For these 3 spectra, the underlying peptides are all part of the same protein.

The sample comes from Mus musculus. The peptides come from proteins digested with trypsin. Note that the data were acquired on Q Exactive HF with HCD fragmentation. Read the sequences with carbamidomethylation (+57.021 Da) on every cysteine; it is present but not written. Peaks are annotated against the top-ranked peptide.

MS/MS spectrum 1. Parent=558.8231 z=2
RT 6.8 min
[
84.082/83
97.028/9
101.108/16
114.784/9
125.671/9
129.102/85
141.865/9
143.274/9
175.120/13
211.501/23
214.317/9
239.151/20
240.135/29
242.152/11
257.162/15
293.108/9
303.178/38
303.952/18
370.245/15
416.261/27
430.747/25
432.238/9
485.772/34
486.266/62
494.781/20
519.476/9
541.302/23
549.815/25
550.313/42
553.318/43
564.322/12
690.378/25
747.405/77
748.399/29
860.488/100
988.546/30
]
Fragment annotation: 175.120 (y1 +R) | 303.178 (y3 +GA) | 416.261 (y4 +I) | 553.318 (y5 +H) | 690.378 (y6 +H) | 747.405 (y7 +G) | 860.488 (y8 +L) | 430.747 (y8²⁺) | 988.546 (y9 +Q) | 494.781 (y9²⁺) | 257.162 (b2 +KQ) | 370.245 (b3 +L) | 564.322 (b5 +GH) | 486.266 (y9-NH3²⁺) | 239.151 (b2-H2O) | 240.135 (b2-NH3) | 101.108 (a1) | 549.815 (p-H2O²⁺) | 550.313 (p-NH3²⁺) | 242.152 (QL internal) | 84.082 (K-NH3 immonium)
Assignment: KQLGHHIGAR
Chance of being right: 99%

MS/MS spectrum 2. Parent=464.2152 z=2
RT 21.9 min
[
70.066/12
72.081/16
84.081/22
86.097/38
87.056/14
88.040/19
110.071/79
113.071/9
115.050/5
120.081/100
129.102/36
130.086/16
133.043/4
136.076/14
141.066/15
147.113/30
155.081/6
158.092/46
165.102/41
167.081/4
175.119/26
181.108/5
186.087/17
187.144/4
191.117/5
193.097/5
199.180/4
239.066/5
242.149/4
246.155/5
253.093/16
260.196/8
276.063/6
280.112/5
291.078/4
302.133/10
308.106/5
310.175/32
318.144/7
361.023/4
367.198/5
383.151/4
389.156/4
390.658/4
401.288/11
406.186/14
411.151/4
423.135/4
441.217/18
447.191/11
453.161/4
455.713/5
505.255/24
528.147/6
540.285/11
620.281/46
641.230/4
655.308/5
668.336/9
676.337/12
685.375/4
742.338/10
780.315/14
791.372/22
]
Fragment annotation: 147.113 (y1 +K) | 310.175 (y2 +Y) | 441.217 (y3 +M) | 540.285 (y4 +V) | 655.308 (y5 +D) | 742.338 (y6 +S) | 186.087 (b2 +NA) | 129.102 (y1-H2O) | 130.086 (y1-NH3) | 87.056 (a1) | 158.092 (a2) | 302.133 (SDV internal) | 72.081 (V immonium) | 84.081 (K-NH3 immonium) | 88.040 (D immonium) | 136.076 (Y immonium)
Assignment: NASDVMYK
Chance of being right: 99%
Probably mixed in: HDCDLLR, charge 2, m/z 464.72; its peaks: 175.119 (y1) | 253.093 (b2) | 401.288 (y3) | 528.147 (b4) | 641.230 (b5) | 791.372 (y6)

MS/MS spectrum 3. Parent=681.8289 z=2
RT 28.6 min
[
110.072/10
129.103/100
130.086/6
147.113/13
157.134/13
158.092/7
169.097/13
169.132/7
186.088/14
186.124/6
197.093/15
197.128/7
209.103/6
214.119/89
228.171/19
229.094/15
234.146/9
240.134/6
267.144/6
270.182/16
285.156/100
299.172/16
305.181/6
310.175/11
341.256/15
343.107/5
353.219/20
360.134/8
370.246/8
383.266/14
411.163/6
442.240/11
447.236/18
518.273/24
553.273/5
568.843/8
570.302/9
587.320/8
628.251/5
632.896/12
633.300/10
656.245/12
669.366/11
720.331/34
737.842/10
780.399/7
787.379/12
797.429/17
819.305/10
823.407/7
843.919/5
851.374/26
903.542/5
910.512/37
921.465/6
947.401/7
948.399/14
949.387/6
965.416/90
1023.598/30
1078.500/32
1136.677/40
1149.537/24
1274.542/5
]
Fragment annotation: 147.113 (y1 +K) | 310.175 (y2 +Y) | 447.236 (y3 +H) | 518.273 (y4 +A) | 633.300 (y5 +D) | 720.331 (y6 +S) | 851.374 (y7 +M) | 965.416 (y8 +N) | 1078.500 (y9 +I) | 1149.537 (y10 +A) | 214.119 (b2 +VN) | 285.156 (b3 +A) | 129.103 (y1-H2O) | 130.086 (y1-NH3) | 947.401 (y8-H2O) | 197.093 (b2-NH3) | 267.144 (b3-H2O) | 186.124 (a2) | 158.092 (NA-CO internal) | 186.088 (NA internal) | 209.103 (AH internal) | 299.172 (NAI internal) | 411.163 (SDAH internal) | 110.072 (H immonium)
Assignment: VNAINMSDAHYK
Chance of being right: 99%

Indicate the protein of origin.
Nebulin (Neb, A0A571BF58).